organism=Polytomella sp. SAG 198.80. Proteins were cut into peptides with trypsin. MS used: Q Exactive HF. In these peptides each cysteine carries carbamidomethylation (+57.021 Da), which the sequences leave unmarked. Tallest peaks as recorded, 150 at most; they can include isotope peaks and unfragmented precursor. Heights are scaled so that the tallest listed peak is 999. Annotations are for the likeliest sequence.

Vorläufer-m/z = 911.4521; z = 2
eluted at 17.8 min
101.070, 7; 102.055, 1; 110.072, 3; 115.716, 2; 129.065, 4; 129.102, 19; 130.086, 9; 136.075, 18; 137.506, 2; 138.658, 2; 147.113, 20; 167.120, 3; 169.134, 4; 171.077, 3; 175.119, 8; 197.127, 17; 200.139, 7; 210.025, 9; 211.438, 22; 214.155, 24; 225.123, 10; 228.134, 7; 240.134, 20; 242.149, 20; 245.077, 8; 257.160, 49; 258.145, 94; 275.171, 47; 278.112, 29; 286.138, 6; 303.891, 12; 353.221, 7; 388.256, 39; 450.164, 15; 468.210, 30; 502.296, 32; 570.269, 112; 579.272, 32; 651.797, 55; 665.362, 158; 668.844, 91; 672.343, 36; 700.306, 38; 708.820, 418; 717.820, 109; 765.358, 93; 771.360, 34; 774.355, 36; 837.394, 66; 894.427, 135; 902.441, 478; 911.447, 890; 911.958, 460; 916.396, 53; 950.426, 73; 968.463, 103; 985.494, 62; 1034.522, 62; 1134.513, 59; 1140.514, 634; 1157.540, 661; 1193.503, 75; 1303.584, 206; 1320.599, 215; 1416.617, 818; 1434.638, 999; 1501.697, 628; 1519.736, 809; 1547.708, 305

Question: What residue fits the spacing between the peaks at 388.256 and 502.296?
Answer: Delta = 114.040; match: asparagine (N) (residue mass 114.043).

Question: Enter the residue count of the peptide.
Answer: The peptide has 15 residues.

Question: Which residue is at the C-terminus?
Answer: K (lysine).

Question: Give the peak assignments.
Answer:
- y1 +K, 147.113
- y2 +Q, 275.171
- y3 +I, 388.256
- y4 +N, 502.296
- y5 +Y, 665.362
- y7 +GD, 837.394
- y11 2+, 668.844
- b2 +QL, 242.149
- b6, 771.360
- b8 +TL, 985.494
- b10 +GD, 1157.540
- b10 2+, 579.272
- b11 +Y, 1320.599
- b12 +N, 1434.638
- b12 2+, 717.820
- b13 +I, 1547.708
- b13 2+, 774.355
- y1-H2O, 129.102
- y1-NH3, 130.086
- y2-H2O, 257.160
- y2-NH3, 258.145
- y9-NH3, 1034.522
- b2-NH3, 225.123
- b4-H2O, 468.210
- b8-NH3, 968.463
- b10-NH3, 1140.514
- b10-H2O 2+, 570.269
- b11-NH3, 1303.584
- b11-H2O 2+, 651.797
- b12-H2O, 1416.617
- b12-H2O 2+, 708.820
- b13-H2O 2+, 765.358
- a1, 101.070
- a2, 214.155
- a13, 1519.736
- p-H2O 2+, 902.441
- p 2+, 911.447
- int NI-CO, 200.139
- int NI, 228.134
- int ED, 245.077
- int YN, 278.112
- int LGD, 286.138
- imm E, 102.055
- imm Y, 136.075

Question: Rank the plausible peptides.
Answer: QLEDERTLGDYNIQK
Confidence: 0.99